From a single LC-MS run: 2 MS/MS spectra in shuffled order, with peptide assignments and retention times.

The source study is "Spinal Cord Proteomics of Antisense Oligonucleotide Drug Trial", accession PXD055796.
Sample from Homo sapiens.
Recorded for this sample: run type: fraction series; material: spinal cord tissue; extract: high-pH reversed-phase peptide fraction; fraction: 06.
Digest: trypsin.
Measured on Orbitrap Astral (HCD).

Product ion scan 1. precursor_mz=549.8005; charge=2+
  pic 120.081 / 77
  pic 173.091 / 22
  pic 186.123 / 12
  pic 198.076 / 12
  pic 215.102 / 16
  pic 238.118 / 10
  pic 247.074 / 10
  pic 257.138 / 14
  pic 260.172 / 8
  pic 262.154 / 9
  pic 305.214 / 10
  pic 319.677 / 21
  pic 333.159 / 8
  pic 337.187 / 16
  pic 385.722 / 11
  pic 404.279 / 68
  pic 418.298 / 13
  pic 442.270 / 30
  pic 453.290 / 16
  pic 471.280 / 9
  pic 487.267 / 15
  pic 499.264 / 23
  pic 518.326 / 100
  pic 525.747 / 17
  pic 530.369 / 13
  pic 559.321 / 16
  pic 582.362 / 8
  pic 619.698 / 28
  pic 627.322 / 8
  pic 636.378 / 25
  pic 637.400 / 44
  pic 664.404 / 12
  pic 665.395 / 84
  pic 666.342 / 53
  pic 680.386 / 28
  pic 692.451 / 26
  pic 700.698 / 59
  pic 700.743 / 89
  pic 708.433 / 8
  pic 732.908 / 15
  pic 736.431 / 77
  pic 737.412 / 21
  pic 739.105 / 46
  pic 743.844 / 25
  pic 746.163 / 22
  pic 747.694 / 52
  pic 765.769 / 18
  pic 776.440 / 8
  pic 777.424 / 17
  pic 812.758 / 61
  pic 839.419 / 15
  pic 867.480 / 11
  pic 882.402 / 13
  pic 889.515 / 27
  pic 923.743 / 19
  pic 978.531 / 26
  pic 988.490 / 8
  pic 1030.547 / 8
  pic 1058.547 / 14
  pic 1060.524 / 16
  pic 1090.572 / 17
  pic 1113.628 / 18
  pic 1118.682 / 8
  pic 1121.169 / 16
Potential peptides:
#1 (+304.21)-VNFAMNV 85%
Annotation:
  pic 120.081 / 77 (Imm-F)
  pic 173.091 / 22 (unknown)
  pic 186.123 / 12 (unknown)
  pic 198.076 / 12 (unknown)
  pic 215.102 / 16 (y2-NH3)
  pic 238.118 / 10 (unknown)
  pic 247.074 / 10 (unknown)
  pic 257.138 / 14 (unknown)
  pic 260.172 / 8 (unknown)
  pic 262.154 / 9 (unknown)
  pic 305.214 / 10 (intact tag)
  pic 319.677 / 21 (unknown)
  pic 333.159 / 8 (internal-NFA)
  pic 337.187 / 16 (unknown)
  pic 385.722 / 11 (unknown)
  pic 404.279 / 68 (b1)
  pic 418.298 / 13 (unknown)
  pic 442.270 / 30 (unknown)
  pic 453.290 / 16 (unknown)
  pic 471.280 / 9 (unknown)
  pic 487.267 / 15 (unknown)
  pic 499.264 / 23 (unknown)
  pic 518.326 / 100 (b2)
  pic 525.747 / 17 (unknown)
  pic 530.369 / 13 (unknown)
  pic 559.321 / 16 (unknown)
  pic 582.362 / 8 (unknown)
  pic 619.698 / 28 (unknown)
  pic 627.322 / 8 (unknown)
  pic 636.378 / 25 (unknown)
  pic 637.400 / 44 (a3)
  pic 664.404 / 12 (unknown)
  pic 665.395 / 84 (b3)
  pic 666.342 / 53 (unknown)
  pic 680.386 / 28 (unknown)
  pic 692.451 / 26 (unknown)
  pic 700.698 / 59 (unknown)
  pic 700.743 / 89 (unknown)
  pic 708.433 / 8 (a4)
  pic 732.908 / 15 (unknown)
  pic 736.431 / 77 (b4)
  pic 737.412 / 21 (unknown)
  pic 739.105 / 46 (unknown)
  pic 743.844 / 25 (unknown)
  pic 746.163 / 22 (unknown)
  pic 747.694 / 52 (unknown)
  pic 765.769 / 18 (unknown)
  pic 776.440 / 8 (unknown)
  pic 777.424 / 17 (unknown)
  pic 812.758 / 61 (unknown)
  pic 839.419 / 15 (unknown)
  pic 867.480 / 11 (b5)
  pic 882.402 / 13 (unknown)
  pic 889.515 / 27 (unknown)
  pic 923.743 / 19 (unknown)
  pic 978.531 / 26 (unknown)
  pic 988.490 / 8 (unknown)
  pic 1030.547 / 8 (unknown)
  pic 1058.547 / 14 (unknown)
  pic 1060.524 / 16 (unknown)
  pic 1090.572 / 17 (unknown)
  pic 1113.628 / 18 (unknown)
  pic 1118.682 / 8 (unknown)
  pic 1121.169 / 16 (unknown)
Elution time: 10.4 minutes

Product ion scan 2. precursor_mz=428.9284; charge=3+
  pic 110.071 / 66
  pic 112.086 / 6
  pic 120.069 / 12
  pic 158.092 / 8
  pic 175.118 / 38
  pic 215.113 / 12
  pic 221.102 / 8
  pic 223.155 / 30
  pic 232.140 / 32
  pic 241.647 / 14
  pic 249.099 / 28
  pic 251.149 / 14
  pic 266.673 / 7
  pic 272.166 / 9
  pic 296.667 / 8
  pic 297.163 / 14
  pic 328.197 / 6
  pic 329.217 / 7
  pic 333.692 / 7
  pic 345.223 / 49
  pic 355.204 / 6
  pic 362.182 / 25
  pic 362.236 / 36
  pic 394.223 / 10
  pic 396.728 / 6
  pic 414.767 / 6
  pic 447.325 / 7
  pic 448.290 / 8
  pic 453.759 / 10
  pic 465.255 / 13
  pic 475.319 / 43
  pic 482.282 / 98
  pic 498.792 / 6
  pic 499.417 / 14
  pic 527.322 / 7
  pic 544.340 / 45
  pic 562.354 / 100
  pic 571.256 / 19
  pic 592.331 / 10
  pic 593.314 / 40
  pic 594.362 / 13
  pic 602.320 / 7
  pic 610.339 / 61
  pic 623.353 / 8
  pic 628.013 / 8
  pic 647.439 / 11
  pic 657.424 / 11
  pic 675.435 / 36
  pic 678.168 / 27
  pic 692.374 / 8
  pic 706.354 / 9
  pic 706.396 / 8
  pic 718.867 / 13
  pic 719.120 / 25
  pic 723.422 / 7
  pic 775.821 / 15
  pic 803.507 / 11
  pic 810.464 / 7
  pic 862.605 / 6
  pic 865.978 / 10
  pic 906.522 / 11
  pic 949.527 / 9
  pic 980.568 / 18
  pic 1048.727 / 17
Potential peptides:
#1 (+304.21)-GLSLQHIGR 99%
Annotation:
  pic 110.071 / 66 (Imm-H)
  pic 112.086 / 6 (Imm-R-NH3)
  pic 120.069 / 12 (unknown)
  pic 158.092 / 8 (y1-NH3)
  pic 175.118 / 38 (y1)
  pic 215.113 / 12 (y2-NH3)
  pic 221.102 / 8 (unknown)
  pic 223.155 / 30 (internal-HI-CO)
  pic 232.140 / 32 (y2)
  pic 241.647 / 14 (y4++)
  pic 249.099 / 28 (unknown)
  pic 251.149 / 14 (internal-HI)
  pic 266.673 / 7 (unknown)
  pic 272.166 / 9 (unknown)
  pic 296.667 / 8 (unknown)
  pic 297.163 / 14 (y5-NH3++)
  pic 328.197 / 6 (y3-NH3)
  pic 329.217 / 7 (unknown)
  pic 333.692 / 7 (unknown)
  pic 345.223 / 49 (y3)
  pic 355.204 / 6 (unknown)
  pic 362.182 / 25 (unknown)
  pic 362.236 / 36 (b1)
  pic 394.223 / 10 (unknown)
  pic 396.728 / 6 (y7-H2O++)
  pic 414.767 / 6 (unknown)
  pic 447.325 / 7 (a2)
  pic 448.290 / 8 (unknown)
  pic 453.759 / 10 (y8-NH3++)
  pic 465.255 / 13 (y4-NH3)
  pic 475.319 / 43 (b2)
  pic 482.282 / 98 (y4)
  pic 498.792 / 6 (unknown)
  pic 499.417 / 14 (unknown)
  pic 527.322 / 7 (b7++)
  pic 544.340 / 45 (b3-H2O)
  pic 562.354 / 100 (b3)
  pic 571.256 / 19 (unknown)
  pic 592.331 / 10 (unknown)
  pic 593.314 / 40 (y5-NH3)
  pic 594.362 / 13 (unknown)
  pic 602.320 / 7 (unknown)
  pic 610.339 / 61 (y5)
  pic 623.353 / 8 (unknown)
  pic 628.013 / 8 (unknown)
  pic 647.439 / 11 (a4)
  pic 657.424 / 11 (b4-H2O)
  pic 675.435 / 36 (b4)
  pic 678.168 / 27 (unknown)
  pic 692.374 / 8 (unknown)
  pic 706.354 / 9 (unknown)
  pic 706.396 / 8 (y6-NH3)
  pic 718.867 / 13 (unknown)
  pic 719.120 / 25 (unknown)
  pic 723.422 / 7 (y6)
  pic 775.821 / 15 (unknown)
  pic 803.507 / 11 (b5)
  pic 810.464 / 7 (y7)
  pic 862.605 / 6 (unknown)
  pic 865.978 / 10 (unknown)
  pic 906.522 / 11 (y8-NH3)
  pic 949.527 / 9 (unknown)
  pic 980.568 / 18 (unknown)
  pic 1048.727 / 17 (unknown)
Elution time: 3.0 minutes